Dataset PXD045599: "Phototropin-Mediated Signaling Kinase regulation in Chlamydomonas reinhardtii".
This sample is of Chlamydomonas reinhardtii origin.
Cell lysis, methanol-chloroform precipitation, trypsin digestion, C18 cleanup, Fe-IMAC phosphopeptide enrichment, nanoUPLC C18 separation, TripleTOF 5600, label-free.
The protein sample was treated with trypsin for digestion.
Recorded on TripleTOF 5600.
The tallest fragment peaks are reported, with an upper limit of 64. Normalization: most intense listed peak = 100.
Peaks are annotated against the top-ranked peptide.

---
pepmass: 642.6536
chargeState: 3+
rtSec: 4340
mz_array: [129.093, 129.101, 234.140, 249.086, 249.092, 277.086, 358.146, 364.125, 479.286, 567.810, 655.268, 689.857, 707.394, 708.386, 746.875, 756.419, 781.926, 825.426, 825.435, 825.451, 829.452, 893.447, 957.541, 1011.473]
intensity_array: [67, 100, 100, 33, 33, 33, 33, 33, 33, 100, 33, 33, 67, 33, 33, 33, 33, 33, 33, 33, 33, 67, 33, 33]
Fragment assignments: y11²⁺ = 567.810, y9 = 893.447, a2 = 249.092, b2 = 277.086, y13²⁺ = 689.857, y16²⁺ = 825.426, y10-CH4SO = 957.541
Proposed peptide: M(+15.99)ESALEDLKDAGM(+15.99)GLVSK
Probability: 0.60
Neutral mass: 1924.939 Da